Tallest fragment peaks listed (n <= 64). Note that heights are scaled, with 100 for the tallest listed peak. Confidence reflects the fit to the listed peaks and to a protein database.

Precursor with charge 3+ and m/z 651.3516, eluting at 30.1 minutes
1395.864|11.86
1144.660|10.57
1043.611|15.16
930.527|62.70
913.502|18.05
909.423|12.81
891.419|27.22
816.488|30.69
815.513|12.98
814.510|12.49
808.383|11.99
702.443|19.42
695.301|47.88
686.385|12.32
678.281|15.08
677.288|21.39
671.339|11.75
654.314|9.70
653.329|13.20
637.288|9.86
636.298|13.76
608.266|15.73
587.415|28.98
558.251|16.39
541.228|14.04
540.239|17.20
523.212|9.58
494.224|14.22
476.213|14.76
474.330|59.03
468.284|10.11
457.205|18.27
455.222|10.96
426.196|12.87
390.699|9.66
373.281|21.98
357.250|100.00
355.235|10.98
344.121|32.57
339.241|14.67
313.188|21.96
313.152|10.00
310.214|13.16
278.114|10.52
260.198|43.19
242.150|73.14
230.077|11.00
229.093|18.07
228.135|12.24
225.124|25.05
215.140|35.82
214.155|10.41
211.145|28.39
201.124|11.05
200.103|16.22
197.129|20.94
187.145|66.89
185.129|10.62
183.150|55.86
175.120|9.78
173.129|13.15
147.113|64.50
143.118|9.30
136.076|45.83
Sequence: N(deam)SKYNSLTINNDITLLK (prob. 90%)
Elemental formula: C85H142N22O30; Precursor error: +3.5 ppm; Explained intensity: 58%; Backbone bonds with an ion: 13 of 16; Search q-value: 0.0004; Protein: Chymotrypsinogen A (P00766); Taxon: Bos taurus; Observed mass: 1951.033 Da
Peaks accounted for:
136.076	imm(Y)
147.113	y1
173.129	internal SL-CO
187.145	y3 2+
197.129	internal LT-H2O
201.124	internal SL
215.140	internal LT
228.135	internal IN
229.093	internal NN
230.077	internal ND
260.198	y2
278.114	internal YN
313.152	b3-H2O
344.121	internal NND
373.281	y3
455.222	b8 2+
457.205	internal INND
474.330	y4
476.213	b4-H2O
494.224	b4
587.415	y5
608.266	b5
677.288	b6-H2O
678.281	b6-NH3
695.301	b6
702.443	y6
808.383	b7
816.488	y7
891.419	b8-H2O
913.502	y8-NH3
930.527	y8
1043.611	y9
1144.660	y10

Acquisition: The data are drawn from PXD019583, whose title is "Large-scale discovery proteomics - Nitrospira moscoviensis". Sample from Nitrospira moscoviensis. Recorded for this sample: strain: M-1; genome: NZ_CP011801.1; material: cells; medium: NOB mineral salts medium with nitrite; setting: membrane bioreactor, steady state; extract: membrane protein fraction (DDM solubilised). For digestion, trypsin was used. Data acquired on Q Exactive.